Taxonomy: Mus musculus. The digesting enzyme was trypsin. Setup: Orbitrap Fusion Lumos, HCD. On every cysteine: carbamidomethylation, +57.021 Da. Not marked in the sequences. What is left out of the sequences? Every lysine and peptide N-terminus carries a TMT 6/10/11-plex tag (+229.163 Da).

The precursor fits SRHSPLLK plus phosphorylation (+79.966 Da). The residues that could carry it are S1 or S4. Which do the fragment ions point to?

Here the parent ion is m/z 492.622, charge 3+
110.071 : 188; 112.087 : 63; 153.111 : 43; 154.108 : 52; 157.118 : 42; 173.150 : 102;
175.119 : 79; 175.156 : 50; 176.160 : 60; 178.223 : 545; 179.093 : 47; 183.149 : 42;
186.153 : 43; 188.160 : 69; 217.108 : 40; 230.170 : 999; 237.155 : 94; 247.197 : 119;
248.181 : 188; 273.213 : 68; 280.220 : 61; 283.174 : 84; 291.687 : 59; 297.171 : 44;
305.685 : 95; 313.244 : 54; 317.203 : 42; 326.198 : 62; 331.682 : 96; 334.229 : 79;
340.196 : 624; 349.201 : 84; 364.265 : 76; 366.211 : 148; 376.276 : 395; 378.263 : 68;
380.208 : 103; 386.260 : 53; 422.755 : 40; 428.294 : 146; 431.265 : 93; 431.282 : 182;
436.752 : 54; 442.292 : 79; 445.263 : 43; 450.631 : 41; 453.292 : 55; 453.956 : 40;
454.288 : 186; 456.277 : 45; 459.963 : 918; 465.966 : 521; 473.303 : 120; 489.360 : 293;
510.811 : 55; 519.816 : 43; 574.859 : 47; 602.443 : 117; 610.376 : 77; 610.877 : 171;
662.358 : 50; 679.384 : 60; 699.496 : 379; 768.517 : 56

The modification is placed on S4, which gives SRHS(+79.97)PLLK. Agreement with b2++ at 237.155, b3++ at 305.685 and b2 at 473.303 is found for S4 but not for S1.

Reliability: confident
Peak labels: H immonium (110.071); R-NH3 immonium (112.087); intact tag (230.170); b2++ (237.155); b3-NH3++ (297.171); b3++ (305.685); b1 (317.203); b4-H3PO4++ (340.196); y1 (376.276); b6-H3PO4++ (445.263); y6-H3PO4++ (453.292); b2-NH3 (456.277); p-H3PO4+++ (459.963); b2 (473.303); y2 (489.360); y3 (602.443); b4-H3PO4 (679.384); y4 (699.496); y5-H3PO4 (768.517)